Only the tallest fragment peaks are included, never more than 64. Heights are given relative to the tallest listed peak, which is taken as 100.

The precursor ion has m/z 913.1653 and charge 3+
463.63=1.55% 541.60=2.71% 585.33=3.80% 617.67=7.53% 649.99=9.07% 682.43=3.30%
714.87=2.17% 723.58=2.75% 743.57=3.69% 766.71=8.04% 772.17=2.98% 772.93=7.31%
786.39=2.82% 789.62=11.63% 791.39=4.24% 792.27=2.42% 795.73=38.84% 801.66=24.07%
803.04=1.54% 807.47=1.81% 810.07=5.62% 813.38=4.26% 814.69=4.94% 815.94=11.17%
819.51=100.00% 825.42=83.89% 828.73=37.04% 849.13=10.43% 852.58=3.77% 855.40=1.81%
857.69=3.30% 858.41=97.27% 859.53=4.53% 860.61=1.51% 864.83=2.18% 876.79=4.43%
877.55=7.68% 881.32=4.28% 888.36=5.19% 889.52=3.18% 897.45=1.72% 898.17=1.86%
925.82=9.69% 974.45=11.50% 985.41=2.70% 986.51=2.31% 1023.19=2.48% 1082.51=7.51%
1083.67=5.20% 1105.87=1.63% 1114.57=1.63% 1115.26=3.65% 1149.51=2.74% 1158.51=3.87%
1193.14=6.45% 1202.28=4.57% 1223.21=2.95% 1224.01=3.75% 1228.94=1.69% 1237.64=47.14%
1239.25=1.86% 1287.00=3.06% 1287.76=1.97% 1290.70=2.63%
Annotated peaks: 649.99: b16+++ | 766.71: b20-H2O+++ or b20-NH3+++ | 791.39: y8 | 792.27: y8 isotope | 801.66: b21+++ | 825.42: b22+++ | 828.73: b13++ | 858.41: b23+++ | 888.36: y9 | 889.52: y9 isotope | 925.82: b15++ | 974.45: b16++ | 985.41: y10 | 1082.51: y11 | 1083.67: y11 isotope | 1237.64: b22++
First choice: (tmt)-SRPPEERPPGLPLPPPPPSSSAVF 99%
Modified residues: a TMT 6/10/11-plex tag on the N-terminus; Monoisotopic mass: 2736.4802 Da; Precursor mass error: -2.2 ppm; Bonds covered: 7 of 23; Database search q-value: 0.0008; Organism: Homo sapiens; Specificity: one end was not made by the enzyme

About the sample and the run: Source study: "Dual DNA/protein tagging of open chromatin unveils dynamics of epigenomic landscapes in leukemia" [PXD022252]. The sample comes from Homo sapiens. Sample details: material: nuclear lysate; extract: streptavidin enrichment of biotin-tagged chromatin proteins. Proteolytic enzyme: trypsin. Which instrument and fragmentation? LTQ Orbitrap and CID. Fragments were measured at unit resolution, so match them within 0.5 m/z.